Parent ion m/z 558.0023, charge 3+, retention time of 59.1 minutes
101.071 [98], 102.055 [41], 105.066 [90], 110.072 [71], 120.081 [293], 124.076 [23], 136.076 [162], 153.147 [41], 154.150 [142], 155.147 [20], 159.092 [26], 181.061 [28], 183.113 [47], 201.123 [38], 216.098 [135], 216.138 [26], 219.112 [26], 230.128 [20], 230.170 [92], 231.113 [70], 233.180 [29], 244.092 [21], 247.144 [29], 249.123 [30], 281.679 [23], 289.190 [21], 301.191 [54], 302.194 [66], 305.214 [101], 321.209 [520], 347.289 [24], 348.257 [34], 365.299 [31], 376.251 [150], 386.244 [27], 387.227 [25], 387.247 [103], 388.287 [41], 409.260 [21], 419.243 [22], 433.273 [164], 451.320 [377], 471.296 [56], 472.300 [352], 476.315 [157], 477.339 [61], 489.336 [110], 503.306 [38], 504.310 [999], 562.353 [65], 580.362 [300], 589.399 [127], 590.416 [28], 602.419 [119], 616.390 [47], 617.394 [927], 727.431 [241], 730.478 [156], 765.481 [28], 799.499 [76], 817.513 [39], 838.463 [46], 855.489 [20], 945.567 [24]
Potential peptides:
1) (tmtpro)-AGAILSQFEK(tmtpro) [99%]
Modifications: a TMTpro tag on the N-terminus and a TMTpro tag on K10 | Chemical formula: C64[13C]14H128N14[15N]4O21 | Calculated mass: 1670.9853 Da | Share of listed intensity explained: 63% | Bonds covered: 9 of 9 | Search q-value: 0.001 | Source protein: Protein LZIC (LZIC, Q8WZA0) | Species: Homo sapiens
Fragment matches: 451.320 [y1+], 580.362 [y2+], 727.431 [y3+], 855.489 [y4+], 376.251 [b1+], 433.273 [b2+], 504.310 [b3+], 617.394 [b4+], 730.478 [b5+], 817.513 [b6+], 945.567 [b7+], 562.353 [y2-H2O+], 281.679 [y2-H2O++], 838.463 [y4-NH3+], 419.243 [y4-H2O++], 799.499 [b6-H2O+], 348.257 [a1+], 476.315 [a3+], 589.399 [a4+], 183.113 [int. LS-H2O], 201.123 [int. LS], 216.098 [int. SQ], 101.071 [imm Q], 102.055 [imm E], 120.081 [imm F], 305.214 [whole tag]

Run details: Sample source (organism): Homo sapiens. Conditions of this sample: strain: PC3; fraction: 17. The digestion used trypsin. The mass spectrometer used was Q Exactive, with HCD as the fragmentation method.